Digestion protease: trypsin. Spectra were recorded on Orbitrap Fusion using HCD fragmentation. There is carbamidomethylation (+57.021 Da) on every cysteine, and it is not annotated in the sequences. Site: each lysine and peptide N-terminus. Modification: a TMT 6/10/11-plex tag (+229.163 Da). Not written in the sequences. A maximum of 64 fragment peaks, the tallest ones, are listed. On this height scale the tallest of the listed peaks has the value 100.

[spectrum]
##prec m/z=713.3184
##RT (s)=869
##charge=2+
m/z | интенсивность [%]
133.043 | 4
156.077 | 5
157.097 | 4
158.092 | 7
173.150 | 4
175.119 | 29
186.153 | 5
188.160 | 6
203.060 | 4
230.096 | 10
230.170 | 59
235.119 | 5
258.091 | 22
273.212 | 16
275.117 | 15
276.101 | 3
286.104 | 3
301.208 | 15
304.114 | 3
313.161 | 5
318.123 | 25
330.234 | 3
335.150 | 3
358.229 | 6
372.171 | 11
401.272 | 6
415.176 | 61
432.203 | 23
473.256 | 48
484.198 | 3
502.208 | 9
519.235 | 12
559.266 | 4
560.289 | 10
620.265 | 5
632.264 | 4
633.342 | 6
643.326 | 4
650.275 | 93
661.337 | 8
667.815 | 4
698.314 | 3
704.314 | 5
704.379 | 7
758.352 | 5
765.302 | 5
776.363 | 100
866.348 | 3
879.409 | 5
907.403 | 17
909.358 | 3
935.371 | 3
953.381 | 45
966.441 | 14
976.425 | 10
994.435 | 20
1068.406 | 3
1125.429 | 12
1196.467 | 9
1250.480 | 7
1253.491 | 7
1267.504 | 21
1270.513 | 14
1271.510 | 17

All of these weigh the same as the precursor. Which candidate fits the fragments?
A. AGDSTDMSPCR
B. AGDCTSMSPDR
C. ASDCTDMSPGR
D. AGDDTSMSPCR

A, peptide AGDSTDMSPCR.

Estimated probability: 0.99
Assigned peaks: 133.043 -> Imm-C(cam), 158.092 -> y1-NH3, 175.119 -> y1, 230.096 -> internal PC-CO, 230.170 -> whole tag, 258.091 -> internal PC, 273.212 -> a1, 286.104 -> internal DST-H2O, 301.208 -> b1, 304.114 -> internal DST, 318.123 -> y2-NH3, 330.234 -> a2, 335.150 -> y2, 358.229 -> b2, 415.176 -> y3-NH3, 432.203 -> y3, 473.256 -> b3, 502.208 -> y4-NH3, 519.235 -> y4, 560.289 -> b4, 632.264 -> y5-H2O, 633.342 -> a5, 643.326 -> b5-H2O, 650.275 -> y5, 661.337 -> b5, 704.314 -> precursor-H2O²⁺, 758.352 -> b6-H2O, 765.302 -> y6, 776.363 -> b6, 866.348 -> y7, 879.409 -> a7, 907.403 -> b7, 935.371 -> y8-H2O, 953.381 -> y8, 966.441 -> a8, 976.425 -> b8-H2O, 994.435 -> b8, 1068.406 -> y9, 1125.429 -> y10